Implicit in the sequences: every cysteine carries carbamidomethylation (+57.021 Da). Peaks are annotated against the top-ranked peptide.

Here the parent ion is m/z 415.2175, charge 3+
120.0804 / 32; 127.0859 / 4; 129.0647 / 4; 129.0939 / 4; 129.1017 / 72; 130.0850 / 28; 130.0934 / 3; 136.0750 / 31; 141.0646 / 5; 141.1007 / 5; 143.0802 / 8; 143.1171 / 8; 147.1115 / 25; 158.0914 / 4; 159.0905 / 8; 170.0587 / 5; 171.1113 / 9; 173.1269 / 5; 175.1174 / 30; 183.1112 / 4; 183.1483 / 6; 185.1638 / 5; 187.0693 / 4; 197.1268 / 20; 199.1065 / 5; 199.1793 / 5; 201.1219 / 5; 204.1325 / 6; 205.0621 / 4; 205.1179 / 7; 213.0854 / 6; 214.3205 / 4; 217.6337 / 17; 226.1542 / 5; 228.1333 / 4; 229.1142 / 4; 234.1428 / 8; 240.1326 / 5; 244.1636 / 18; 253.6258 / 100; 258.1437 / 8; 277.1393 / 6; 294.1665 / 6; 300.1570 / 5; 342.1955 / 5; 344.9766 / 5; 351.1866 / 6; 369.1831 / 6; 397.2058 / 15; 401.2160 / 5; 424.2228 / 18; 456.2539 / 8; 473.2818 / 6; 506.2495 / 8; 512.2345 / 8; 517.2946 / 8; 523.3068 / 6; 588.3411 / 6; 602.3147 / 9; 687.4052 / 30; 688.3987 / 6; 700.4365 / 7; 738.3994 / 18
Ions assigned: {"129.1017": "y1-H2O", "130.0850": "y1-NH3", "136.0750": "immonium Y", "147.1115": "y1", "199.1065": "y3 2+", "234.1428": "y2", "253.6258": "b4 2+", "277.1393": "b2-NH3", "294.1665": "b2", "369.1831": "RPD internal", "397.2058": "y3", "424.2228": "b7 2+", "506.2495": "b4", "512.2345": "y4", "738.3994": "y6"}
Hits:
1) HRPDLIDYSK (confident, 99%)
Molecular formula: C55H86N16O17
Monoisotopic mass: 1242.6357 Da
Precursor error: -4.0 ppm
Matched intensity: 48%
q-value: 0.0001
Observed mass: 1242.631 Da
Order not fixed by the main ion series: H1-R2, P3-D4

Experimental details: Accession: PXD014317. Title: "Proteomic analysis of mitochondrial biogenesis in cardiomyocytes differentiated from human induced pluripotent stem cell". The study's record names Homo sapiens and Mus musculus. Experimental condition: material: iPSC-derived cardiomyocytes; time: day 40 of differentiation; extract: mitochondria-enriched protein extract. The proteins underwent trypsin digestion. Acquisition instrument: Q Exactive.